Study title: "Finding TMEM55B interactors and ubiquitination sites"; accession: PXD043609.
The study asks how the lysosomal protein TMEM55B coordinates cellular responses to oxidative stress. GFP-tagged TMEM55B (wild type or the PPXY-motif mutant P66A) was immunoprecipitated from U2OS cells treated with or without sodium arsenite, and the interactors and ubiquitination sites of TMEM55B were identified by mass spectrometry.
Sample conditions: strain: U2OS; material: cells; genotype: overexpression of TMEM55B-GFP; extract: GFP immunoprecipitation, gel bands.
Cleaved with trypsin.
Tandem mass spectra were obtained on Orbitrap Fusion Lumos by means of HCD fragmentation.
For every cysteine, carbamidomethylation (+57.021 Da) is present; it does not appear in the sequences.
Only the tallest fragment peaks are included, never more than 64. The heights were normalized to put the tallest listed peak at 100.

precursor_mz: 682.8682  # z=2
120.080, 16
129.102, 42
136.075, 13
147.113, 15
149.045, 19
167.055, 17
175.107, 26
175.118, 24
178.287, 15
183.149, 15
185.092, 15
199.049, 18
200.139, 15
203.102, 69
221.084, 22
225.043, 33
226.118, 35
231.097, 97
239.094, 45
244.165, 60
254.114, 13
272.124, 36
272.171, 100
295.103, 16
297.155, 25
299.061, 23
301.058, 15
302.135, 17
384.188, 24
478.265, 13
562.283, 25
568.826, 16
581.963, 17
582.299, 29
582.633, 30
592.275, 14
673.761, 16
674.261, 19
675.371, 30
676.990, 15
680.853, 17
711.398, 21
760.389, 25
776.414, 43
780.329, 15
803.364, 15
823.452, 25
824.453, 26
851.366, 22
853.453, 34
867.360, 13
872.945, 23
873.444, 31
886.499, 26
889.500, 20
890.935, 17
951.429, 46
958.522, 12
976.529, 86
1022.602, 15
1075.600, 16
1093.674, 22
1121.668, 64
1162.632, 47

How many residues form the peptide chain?
Its length is 14 residues.

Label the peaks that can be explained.
147.113 (y(1)), 244.165 (y(2)), 562.283 (y(6)), 675.371 (y(7)), 776.414 (y(8)), 889.500 (y(9)), 976.529 (y(10)), 1075.600 (y(11)), 1162.632 (y(12)), 203.102 (b(2)), 129.102 (y(1)-H2O), 958.522 (y(10)-H2O), 185.092 (b(2)-H2O), 272.124 (b(3)-H2O), 175.107 (a(2))

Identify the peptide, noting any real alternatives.
TTSVSLTIGSSSPK - 99%